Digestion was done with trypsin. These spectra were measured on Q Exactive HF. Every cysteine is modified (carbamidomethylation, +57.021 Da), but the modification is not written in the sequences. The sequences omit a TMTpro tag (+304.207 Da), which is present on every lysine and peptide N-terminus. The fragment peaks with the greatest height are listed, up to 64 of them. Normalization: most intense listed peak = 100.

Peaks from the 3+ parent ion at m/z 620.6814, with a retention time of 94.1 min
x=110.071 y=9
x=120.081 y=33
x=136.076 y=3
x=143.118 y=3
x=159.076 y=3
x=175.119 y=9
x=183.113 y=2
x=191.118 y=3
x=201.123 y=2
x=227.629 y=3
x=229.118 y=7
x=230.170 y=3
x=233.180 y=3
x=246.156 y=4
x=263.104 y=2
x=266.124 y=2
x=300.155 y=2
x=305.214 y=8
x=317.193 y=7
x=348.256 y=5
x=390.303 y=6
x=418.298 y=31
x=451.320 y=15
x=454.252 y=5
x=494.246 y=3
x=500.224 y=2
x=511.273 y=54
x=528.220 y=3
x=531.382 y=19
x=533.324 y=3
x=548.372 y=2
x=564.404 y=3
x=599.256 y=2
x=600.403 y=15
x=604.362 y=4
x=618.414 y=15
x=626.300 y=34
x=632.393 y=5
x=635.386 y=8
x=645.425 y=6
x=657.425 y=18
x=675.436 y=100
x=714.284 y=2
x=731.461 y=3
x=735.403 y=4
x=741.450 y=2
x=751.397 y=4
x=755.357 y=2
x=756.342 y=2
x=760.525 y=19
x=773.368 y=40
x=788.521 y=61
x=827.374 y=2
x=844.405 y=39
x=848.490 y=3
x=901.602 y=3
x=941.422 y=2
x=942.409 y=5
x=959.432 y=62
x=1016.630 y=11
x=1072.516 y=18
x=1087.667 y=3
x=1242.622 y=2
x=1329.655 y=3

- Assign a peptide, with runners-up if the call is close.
  LLSGLLDAFDGHAAR - 99%

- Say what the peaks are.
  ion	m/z
imm. H	110.071
imm. F	120.081
y1+	175.119
int LS-H2O	183.113
int LS	201.123
y4++	227.629
int LD	229.118
y2+	246.156
int FD	263.104
int GHA	266.124
int LDA	300.155
tag ion	305.214
y3+	317.193
a1+	390.303
b1+	418.298
y4+	454.252
y5-NH3+	494.246
y5+	511.273
b2+	531.382
b3-H2O+	600.403
b3+	618.414
y6+	626.300
b4-H2O+	657.425
b4+	675.436
y7-H2O+	755.357
y7-NH3+	756.342
a5+	760.525
y7+	773.368
b5+	788.521
y8-NH3+	827.374
y8+	844.405
b6+	901.602
y9-H2O+	941.422
y9-NH3+	942.409
y9+	959.432
b7+	1016.630
y10+	1072.516
b8+	1087.667
y12+	1242.622
y13+	1329.655

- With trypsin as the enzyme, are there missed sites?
  None were missed.